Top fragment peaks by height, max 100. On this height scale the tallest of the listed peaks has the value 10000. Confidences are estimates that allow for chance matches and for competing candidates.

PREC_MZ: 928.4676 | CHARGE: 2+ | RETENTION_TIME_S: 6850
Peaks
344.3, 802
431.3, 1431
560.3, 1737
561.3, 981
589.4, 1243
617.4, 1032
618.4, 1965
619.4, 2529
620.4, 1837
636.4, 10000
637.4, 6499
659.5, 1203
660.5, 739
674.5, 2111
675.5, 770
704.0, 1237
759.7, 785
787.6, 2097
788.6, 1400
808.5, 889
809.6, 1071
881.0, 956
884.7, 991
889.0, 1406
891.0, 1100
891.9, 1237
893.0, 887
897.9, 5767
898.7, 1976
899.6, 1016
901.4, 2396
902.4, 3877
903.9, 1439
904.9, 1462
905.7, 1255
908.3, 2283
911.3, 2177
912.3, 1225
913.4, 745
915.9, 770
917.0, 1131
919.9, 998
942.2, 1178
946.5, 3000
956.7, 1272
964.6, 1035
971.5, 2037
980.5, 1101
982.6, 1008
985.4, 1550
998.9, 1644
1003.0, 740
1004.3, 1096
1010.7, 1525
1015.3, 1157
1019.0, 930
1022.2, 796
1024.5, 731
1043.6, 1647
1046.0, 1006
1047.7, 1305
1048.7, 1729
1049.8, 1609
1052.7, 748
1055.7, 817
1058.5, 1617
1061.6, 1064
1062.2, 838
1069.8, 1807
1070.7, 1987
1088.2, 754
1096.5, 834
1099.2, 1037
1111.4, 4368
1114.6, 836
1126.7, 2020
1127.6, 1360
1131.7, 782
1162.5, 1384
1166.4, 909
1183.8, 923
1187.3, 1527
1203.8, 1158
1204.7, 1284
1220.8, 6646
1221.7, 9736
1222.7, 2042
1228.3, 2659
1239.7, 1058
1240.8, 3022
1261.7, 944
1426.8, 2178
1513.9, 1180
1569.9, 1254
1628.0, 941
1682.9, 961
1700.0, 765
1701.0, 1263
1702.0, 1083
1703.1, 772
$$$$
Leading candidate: [TMT6plex]-NSWGLNFGDQGYIR (prob. 99%)
Formula: C81[13C]4H123N22[15N]O24 | Monoisotopic mass: 1854.9216 Da | Mass error: -0.5 ppm | From protein: Cathepsin S (Ctss, O70370)
Peaks accounted for:
y5: 636.4
y11-H2O: 1221.7
b9: 1220.8
y5-NH3: 619.4
b6: 901.4
b4: 674.5
b5: 787.6
y5-H2O: 618.4
b7: 1048.7
b2: 431.3
a3: 589.4
y11: 1239.7
b3: 617.4
precursor-H2O++: 919.9
y7: 808.5
b1: 344.3
a5: 759.7
b4 iso1: 675.5
y9-NH3: 1052.7

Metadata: The sample was obtained from Mus musculus. Sample details: strain: RAW 264.7; material: macrophage cells; extract: streptavidin enrichment of probe-crosslinked proteins. Peptides were produced with trypsin as the protease. The fragments were produced by CID. The fragment scans are low resolution (about ±0.5 m/z).